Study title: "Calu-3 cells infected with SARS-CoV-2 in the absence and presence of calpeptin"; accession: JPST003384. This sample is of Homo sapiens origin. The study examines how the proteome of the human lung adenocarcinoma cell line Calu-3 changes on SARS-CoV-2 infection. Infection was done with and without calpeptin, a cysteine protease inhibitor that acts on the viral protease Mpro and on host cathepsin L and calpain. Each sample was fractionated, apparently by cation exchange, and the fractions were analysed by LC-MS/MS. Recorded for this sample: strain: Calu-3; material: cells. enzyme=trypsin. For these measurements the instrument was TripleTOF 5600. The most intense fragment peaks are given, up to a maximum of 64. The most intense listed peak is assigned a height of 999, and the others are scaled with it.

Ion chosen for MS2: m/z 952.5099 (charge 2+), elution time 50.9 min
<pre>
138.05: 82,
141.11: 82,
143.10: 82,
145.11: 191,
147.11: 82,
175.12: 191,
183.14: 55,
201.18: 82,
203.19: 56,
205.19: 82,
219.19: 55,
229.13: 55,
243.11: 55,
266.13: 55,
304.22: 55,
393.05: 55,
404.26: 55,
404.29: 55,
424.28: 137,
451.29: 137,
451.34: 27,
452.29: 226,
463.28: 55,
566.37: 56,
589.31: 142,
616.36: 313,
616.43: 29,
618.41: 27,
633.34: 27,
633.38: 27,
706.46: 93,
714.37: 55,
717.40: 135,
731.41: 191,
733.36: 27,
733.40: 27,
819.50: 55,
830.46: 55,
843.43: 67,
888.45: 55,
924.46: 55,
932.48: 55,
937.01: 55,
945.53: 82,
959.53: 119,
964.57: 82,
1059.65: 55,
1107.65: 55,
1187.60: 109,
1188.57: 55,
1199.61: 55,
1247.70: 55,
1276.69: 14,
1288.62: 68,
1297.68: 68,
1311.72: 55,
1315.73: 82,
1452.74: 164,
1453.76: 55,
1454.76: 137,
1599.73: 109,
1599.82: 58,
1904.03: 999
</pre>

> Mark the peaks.
y1: 175.12
y6: 731.41
y8: 959.53
y10: 1187.60
y12: 1452.74
b1: 452.29
b3: 717.40
b8: 1288.62
y6-NH3: 714.37
y11-H2O: 1297.68
b11-NH3: 1599.82
a1: 424.28
p: 1904.03

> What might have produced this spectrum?
[iTRAQ8plex]-FHQLDIDDLQSIR 0.98

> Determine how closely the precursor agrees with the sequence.
m/z calculated: 952.5126. Resulting error: -2.8 ppm.

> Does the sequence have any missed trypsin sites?
Count: 0.

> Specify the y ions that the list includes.
y1, y6, y8, y10 and y12.